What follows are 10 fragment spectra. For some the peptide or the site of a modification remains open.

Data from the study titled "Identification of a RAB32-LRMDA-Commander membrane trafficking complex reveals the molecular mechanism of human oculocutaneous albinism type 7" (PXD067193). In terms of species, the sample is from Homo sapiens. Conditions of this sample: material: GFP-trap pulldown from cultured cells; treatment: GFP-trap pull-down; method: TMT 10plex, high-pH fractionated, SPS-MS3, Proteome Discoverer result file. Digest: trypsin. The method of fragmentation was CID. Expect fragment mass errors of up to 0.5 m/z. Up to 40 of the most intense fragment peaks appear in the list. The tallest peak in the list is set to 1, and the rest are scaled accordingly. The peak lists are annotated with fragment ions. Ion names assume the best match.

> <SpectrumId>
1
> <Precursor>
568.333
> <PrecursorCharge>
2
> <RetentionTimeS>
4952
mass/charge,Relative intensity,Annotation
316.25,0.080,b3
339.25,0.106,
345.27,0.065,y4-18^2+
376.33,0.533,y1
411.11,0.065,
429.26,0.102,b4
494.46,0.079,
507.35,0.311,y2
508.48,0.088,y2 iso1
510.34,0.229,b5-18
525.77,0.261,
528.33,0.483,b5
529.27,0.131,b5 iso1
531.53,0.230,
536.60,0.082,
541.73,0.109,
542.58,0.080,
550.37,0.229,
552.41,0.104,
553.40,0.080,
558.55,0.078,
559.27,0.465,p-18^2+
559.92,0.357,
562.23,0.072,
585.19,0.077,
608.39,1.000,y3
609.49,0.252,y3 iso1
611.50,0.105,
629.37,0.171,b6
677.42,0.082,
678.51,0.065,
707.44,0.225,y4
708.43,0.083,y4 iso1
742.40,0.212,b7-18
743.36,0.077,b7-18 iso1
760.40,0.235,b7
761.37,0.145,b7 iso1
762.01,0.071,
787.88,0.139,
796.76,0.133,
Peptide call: SLDLVTMK(tmt) (almost certain)

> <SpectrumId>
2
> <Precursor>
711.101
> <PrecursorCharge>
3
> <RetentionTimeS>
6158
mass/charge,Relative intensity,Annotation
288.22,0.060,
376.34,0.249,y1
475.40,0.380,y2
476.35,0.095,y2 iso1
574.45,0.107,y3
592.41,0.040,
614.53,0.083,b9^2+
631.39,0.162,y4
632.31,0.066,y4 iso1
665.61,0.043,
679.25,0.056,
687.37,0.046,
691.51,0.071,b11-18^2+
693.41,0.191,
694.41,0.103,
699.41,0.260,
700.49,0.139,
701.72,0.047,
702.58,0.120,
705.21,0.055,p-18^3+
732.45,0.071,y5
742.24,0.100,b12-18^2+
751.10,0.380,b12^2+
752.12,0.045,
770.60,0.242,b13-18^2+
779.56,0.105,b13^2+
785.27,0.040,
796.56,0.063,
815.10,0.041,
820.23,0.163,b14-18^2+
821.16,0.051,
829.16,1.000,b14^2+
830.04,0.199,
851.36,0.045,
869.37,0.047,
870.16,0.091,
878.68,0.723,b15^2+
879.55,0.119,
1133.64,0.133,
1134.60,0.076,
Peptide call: DIK(tmt)PANVFITATGVVK(tmt) (highly likely)

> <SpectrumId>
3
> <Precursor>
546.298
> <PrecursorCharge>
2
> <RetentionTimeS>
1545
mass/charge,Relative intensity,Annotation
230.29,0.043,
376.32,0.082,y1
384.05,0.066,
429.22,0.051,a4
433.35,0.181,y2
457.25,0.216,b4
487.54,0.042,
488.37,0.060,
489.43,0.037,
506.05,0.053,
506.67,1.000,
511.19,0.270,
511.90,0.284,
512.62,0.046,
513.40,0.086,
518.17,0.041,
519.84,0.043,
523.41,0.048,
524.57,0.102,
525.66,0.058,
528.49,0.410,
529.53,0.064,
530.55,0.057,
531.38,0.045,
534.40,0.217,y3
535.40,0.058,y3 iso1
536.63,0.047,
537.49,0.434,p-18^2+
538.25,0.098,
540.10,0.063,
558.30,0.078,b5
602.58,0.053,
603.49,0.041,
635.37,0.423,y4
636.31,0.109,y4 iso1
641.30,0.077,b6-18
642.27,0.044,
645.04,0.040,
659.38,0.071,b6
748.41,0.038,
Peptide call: DNNLTTGK(tmt) (highly likely); DNNITTGK(tmt) (less likely)

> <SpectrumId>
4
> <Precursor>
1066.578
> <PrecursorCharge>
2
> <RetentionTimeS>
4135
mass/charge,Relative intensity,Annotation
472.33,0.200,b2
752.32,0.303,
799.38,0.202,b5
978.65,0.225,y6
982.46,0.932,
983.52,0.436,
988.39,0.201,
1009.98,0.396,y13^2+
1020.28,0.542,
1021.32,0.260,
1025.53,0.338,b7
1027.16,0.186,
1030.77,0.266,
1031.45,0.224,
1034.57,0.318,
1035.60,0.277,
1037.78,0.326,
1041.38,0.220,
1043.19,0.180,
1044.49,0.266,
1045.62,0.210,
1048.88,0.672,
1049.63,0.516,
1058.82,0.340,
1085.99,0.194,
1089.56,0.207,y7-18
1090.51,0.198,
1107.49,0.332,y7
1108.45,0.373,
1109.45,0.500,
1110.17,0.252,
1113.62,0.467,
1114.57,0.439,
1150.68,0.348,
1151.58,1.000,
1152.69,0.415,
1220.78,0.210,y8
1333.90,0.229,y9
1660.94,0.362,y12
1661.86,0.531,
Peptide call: NK(tmt)PTELLEENTEEK(tmt) (highly likely)

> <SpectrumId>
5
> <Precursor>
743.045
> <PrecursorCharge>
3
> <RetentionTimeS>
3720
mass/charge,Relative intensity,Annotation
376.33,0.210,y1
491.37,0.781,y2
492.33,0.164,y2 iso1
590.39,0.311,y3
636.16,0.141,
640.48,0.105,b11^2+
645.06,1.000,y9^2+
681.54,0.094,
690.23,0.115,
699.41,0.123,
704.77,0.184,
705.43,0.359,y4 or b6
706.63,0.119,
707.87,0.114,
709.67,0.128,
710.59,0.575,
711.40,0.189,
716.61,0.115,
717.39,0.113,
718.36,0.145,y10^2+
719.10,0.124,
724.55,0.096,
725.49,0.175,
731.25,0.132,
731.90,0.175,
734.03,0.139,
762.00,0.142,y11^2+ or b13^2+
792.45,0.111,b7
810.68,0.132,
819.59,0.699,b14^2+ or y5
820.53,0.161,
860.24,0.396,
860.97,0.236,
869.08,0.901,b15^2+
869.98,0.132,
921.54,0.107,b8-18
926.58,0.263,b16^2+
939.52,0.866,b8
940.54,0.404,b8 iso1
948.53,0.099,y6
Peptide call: ILVNHQSFPNEENDVDK(tmt) (almost certain)

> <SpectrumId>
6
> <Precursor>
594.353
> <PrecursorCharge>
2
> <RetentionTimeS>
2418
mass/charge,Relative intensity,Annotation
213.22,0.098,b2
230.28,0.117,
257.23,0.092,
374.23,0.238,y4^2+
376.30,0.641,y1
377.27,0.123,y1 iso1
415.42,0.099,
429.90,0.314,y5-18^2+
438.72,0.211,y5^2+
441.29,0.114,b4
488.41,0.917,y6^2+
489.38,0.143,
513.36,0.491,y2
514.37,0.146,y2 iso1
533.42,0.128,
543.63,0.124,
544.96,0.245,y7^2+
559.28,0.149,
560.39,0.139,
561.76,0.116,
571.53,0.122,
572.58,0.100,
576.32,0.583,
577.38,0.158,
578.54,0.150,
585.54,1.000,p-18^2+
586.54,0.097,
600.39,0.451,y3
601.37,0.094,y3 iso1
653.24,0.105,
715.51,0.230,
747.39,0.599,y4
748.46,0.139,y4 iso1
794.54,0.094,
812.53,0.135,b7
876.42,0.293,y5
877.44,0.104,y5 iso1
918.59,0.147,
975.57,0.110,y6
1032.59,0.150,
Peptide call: VLVEFSHK(tmt) (almost certain)

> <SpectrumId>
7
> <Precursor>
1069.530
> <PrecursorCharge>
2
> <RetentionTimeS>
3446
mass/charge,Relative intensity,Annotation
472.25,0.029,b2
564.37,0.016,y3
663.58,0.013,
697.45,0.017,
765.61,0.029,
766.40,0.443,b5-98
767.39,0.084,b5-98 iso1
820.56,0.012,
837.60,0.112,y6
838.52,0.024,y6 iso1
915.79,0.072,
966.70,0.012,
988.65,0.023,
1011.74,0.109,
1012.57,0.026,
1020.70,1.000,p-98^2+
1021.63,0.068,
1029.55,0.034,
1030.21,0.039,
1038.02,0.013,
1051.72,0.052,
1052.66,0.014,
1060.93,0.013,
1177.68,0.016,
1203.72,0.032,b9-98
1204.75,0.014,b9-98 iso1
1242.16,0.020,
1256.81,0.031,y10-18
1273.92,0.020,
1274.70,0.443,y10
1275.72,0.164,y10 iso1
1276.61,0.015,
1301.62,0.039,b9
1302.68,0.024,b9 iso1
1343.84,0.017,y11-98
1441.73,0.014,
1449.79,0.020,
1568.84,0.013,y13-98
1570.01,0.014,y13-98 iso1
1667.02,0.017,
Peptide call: (tmt)-QNPQS(ph)PPQDSSVTSK(tmt) (almost certain)

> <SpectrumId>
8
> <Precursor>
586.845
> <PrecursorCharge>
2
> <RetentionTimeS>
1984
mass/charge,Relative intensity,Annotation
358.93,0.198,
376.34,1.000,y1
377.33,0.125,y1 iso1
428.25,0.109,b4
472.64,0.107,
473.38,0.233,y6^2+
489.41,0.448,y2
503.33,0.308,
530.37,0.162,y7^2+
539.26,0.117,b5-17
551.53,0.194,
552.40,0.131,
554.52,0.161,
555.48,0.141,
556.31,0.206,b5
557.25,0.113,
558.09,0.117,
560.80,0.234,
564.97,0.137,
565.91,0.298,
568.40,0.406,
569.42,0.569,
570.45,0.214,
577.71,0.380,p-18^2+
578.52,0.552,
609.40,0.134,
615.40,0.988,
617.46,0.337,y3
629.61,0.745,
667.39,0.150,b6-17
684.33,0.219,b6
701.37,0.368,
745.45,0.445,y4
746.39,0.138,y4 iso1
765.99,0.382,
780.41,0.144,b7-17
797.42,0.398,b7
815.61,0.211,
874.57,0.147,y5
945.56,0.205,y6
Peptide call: INAEQQLK(tmt) (almost certain)

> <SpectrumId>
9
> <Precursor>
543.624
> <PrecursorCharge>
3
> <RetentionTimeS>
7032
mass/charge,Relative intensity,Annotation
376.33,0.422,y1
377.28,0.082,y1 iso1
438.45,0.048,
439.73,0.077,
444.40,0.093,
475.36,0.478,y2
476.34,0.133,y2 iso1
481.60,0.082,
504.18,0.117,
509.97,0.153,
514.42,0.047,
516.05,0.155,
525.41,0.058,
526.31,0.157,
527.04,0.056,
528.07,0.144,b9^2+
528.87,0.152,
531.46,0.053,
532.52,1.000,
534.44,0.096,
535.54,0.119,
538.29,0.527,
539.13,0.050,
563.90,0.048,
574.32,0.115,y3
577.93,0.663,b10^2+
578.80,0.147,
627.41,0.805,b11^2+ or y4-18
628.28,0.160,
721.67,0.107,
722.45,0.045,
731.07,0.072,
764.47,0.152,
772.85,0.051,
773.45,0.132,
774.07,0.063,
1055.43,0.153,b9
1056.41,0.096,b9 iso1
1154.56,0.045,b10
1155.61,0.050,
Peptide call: YDNMAELFAVVK(tmt) (about even)

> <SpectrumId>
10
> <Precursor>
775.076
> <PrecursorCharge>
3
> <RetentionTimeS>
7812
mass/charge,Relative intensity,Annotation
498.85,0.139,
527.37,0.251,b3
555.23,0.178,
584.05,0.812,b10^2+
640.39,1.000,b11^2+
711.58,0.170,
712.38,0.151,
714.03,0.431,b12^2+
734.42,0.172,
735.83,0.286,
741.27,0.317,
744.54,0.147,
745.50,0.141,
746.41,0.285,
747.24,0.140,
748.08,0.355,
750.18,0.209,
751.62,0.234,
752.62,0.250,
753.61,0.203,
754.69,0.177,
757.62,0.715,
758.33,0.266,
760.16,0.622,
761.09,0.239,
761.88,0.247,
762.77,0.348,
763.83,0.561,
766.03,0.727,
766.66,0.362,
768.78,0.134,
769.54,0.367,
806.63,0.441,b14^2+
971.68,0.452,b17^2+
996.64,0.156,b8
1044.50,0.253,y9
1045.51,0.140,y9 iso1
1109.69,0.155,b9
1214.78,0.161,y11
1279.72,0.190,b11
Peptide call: (tmt)-EPAPDSGLLGLFQGQN(deam)SLLH (about even); (tmt)-EPAPDSGLLGLFQGQ(deam)NSLLH (less likely); (tmt)-EPAPDSGLLGLFQ(deam)GQNSLLH (less likely)